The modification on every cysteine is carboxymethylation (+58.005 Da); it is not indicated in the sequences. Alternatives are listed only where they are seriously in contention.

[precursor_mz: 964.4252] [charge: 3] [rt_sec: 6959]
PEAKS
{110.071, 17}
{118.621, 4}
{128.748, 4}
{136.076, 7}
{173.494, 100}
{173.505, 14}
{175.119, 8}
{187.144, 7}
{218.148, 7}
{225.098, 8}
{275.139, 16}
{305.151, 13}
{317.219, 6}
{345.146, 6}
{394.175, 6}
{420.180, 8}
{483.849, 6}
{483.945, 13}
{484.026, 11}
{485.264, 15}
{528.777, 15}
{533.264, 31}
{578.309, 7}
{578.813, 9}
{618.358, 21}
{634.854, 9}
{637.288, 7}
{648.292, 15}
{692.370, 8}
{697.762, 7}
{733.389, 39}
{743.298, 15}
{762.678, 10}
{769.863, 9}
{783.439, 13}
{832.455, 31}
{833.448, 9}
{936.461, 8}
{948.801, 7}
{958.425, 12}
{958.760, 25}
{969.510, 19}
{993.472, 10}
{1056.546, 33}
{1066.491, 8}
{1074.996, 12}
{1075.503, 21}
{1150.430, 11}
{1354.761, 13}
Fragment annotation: 175.119 = y1 +R | 618.358 = y6 | 733.389 = y7 +D | 832.455 = y8 +V | 969.510 = y9 +H | 485.264 = y9^2+ | 1056.546 = y10 +S | 528.777 = y10^2+ | 578.309 = y11^2+ +V | 634.854 = y12^2+ +L | 692.370 = y13^2+ +D | 993.472 = y18^2+ | 1074.996 = y19^2+ +Y | 275.139 = b2 +[+27.9949]-FV | 743.298 = b6 | 1150.430 = b9 +YDE | 1066.491 = y19-NH3^2+ | 958.425 = precursor-H2O^3+ | 958.760 = precursor-NH3^3+ | 225.098 = SH internal | 110.071 = immonium H | 136.076 = immonium Y | 578.813 = y11^2+ isotope | 1075.503 = y19^2+ isotope
Ranked matches: {"[+27.9949]-FVSDEHYDENEDDLVSHVDGSVISR": "85%"}
Calculated mass: 2890.2529 Da; Precursor error: +0.3 ppm; Share of listed intensity explained: 53%; Cleavages seen: 13 of 24; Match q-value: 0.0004; Taxon: Homo sapiens; Order taken from the database: F1-V2, S3-H6, D8-E9, N10-D12, G20-S24

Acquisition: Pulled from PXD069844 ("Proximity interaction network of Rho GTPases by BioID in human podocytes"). This one is from Homo sapiens. Digestion was done with trypsin. Instrument for these spectra: Orbitrap Fusion.